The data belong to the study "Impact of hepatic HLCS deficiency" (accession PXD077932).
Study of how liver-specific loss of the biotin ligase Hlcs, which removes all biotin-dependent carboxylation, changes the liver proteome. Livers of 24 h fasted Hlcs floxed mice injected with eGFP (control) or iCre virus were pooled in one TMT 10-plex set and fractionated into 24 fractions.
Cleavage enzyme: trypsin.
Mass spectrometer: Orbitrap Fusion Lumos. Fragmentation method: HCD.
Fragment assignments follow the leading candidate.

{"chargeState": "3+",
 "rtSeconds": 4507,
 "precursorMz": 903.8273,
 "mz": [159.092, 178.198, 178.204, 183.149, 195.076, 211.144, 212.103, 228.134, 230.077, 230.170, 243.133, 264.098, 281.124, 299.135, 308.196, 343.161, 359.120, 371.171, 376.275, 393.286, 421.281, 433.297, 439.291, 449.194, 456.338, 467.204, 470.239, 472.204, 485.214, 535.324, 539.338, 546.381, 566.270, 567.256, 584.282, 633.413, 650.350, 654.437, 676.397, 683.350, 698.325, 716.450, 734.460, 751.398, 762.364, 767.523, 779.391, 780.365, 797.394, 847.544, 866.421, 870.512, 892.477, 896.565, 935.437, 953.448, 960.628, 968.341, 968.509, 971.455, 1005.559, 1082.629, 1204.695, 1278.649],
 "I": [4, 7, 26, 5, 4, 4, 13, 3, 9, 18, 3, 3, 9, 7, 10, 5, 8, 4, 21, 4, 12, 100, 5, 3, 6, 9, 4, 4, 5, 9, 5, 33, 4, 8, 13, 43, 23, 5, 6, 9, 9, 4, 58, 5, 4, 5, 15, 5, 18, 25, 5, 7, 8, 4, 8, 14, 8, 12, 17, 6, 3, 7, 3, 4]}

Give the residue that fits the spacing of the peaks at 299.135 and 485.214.
A gap of 186.079 fits tryptophan (W), residue mass 186.079.

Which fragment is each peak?
y1 +K(tmt): 376.275
y2 +G: 433.297
y3 +L: 546.381
y4 +S: 633.413
y5 +T: 734.460
y6 +L: 847.544
y7 +L: 960.628
y9 +DE: 1204.695
b2 +NP: 212.103
b3 +S: 299.135
b4 +W: 485.214
b5 +V: 584.282
b6 +N: 698.325
b7 +V: 797.394
b9 +SS: 971.455
b12 +PPL: 1278.649
y5-H2O: 716.450
b2-NH3: 195.076
b3-H2O: 281.124
b4-H2O: 467.204
b5-H2O: 566.270
b5-NH3: 567.256
b7-NH3: 780.365
b8-H2O: 866.421
b9-H2O: 953.448
PL-CO internal: 183.149
PL internal: 211.144
LN internal: 228.134
ND internal: 230.077
EL internal: 243.133
PPL internal: 308.196
LND internal: 343.161
NDE internal: 359.120
PSW internal: 371.171
PPLL internal: 421.281
PSWV internal: 470.239
LNDE internal: 472.204
PPLLN internal: 535.324
PPLLND internal: 650.350
PSWVNV internal: 683.350
Imm-W: 159.092
cleaved tag: 230.170

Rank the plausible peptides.
* NPSWVNVSSPPLLNDELLTSLGK(tmt), almost certain, 99%

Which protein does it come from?
Aldo-keto reductase family 1 member D1 (Akr1d1, Q8VCX1), residues 226 to 248.

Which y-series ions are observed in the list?
y1, y2, y3, y4, y5, y6, y7 and y9.